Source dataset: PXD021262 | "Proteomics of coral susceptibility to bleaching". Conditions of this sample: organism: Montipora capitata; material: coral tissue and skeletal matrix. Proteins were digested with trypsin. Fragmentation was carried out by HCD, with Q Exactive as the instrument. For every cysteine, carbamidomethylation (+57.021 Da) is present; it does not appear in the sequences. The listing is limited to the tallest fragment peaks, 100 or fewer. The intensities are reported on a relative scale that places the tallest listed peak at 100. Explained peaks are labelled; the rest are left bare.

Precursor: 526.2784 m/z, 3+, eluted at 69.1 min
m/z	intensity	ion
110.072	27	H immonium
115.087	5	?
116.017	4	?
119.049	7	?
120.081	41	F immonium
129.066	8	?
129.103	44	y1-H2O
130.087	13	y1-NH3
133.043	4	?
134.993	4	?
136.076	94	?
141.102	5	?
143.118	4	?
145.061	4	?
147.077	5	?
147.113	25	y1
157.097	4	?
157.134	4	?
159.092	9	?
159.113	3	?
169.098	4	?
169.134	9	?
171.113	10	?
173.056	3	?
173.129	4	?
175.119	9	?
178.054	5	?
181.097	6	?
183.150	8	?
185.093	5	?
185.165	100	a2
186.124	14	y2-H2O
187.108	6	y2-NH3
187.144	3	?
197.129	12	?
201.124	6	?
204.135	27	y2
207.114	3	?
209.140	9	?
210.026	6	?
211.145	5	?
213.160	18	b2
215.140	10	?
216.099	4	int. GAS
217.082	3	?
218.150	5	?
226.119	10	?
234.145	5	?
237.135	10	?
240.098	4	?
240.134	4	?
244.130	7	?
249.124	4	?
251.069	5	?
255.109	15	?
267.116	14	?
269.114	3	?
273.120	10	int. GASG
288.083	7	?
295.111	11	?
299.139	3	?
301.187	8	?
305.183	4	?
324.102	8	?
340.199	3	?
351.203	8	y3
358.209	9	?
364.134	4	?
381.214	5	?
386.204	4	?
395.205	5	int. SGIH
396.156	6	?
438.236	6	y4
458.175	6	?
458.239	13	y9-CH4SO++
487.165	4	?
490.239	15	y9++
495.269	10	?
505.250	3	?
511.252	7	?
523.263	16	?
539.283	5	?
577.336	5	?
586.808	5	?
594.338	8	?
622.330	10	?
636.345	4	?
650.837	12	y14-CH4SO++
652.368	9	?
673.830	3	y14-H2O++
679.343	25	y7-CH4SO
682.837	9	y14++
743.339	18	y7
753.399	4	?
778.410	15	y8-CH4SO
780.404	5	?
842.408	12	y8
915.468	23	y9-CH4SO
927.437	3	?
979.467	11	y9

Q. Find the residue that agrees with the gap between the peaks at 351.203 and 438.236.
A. The gap comes to 87.033. The residue that fits is serine (S), residue mass 87.032.

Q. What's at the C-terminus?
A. K, that is, lysine.

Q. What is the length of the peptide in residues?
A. The peptide has 16 residues.

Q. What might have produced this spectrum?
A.
#1 VIGASGIHVGTM[Oxidation]SFGK: 98%

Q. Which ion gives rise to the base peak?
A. The ion observed at m/z 185.165 is a2. It represents the first 2 residues (VI), charge 1+, minus CO.

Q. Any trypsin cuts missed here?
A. It has none.

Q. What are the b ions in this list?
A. b2.